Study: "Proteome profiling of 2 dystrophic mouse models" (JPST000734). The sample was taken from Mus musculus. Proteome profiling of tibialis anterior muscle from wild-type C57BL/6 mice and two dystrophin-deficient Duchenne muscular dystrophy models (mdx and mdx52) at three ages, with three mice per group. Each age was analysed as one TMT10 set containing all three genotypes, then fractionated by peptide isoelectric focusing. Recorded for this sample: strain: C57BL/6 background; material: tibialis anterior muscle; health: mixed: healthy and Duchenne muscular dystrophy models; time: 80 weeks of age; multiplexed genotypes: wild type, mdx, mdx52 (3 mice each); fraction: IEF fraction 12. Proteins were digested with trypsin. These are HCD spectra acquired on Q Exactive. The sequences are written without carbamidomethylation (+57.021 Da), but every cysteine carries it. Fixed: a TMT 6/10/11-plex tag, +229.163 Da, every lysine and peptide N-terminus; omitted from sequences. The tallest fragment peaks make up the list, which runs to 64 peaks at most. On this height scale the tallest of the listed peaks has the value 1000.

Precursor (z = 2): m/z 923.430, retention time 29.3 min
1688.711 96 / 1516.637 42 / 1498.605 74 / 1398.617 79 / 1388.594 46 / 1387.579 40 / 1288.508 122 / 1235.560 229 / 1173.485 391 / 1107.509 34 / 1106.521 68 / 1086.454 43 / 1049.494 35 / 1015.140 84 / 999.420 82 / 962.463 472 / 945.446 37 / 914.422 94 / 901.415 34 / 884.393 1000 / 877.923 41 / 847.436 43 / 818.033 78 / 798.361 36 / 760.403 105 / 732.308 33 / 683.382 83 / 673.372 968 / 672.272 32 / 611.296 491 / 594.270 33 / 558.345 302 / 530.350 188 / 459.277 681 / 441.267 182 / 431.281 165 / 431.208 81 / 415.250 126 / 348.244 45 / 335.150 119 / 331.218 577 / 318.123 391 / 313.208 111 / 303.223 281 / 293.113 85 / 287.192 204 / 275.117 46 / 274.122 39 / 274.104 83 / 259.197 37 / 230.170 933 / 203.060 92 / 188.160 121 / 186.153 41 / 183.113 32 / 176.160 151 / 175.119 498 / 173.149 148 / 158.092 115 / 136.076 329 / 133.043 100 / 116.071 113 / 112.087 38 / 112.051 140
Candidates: {"TQVDSSDSGEYICR": "99%"}
Elemental formula: C72[13C]4H121N20[15N]O30S | Theoretical neutral mass: 1844.8413 Da | Explained intensity: 82% | Bonds covered: 13 of 13 | Neutral mass: 1844.845 Da | Termini: one end was not made by the enzyme | Order not shown by the fragments: none
Interpreted peaks: y1 at 175.119, y2 at 335.150, y4 at 611.296, y7 at 884.393, y8 at 999.420, y9 at 1086.454, y10 at 1173.485, y11 at 1288.508, y12 at 1387.579, b1 at 331.218, b2 at 459.277, b3 at 558.345, b4 at 673.372, b5 at 760.403, b6 at 847.436, b7 at 962.463, b8 at 1049.494, b9 at 1106.521, b10 at 1235.560, b11 at 1398.617, y1-NH3 at 158.092, y2-NH3 at 318.123, y3-NH3 at 431.208, y4-NH3 at 594.270, y13-NH3 at 1498.605, b2-H2O at 441.267, a1 at 303.223, a2 at 431.281, a3 at 530.350, parent-H2O 2+ at 914.422, internal SGE at 274.104, internal IC at 274.122, internal EY at 293.113, imm(R-NH3) at 112.087, imm(C(cam)) at 133.043, imm(Y) at 136.076, intact tag at 230.170, y12 M+1 at 1388.594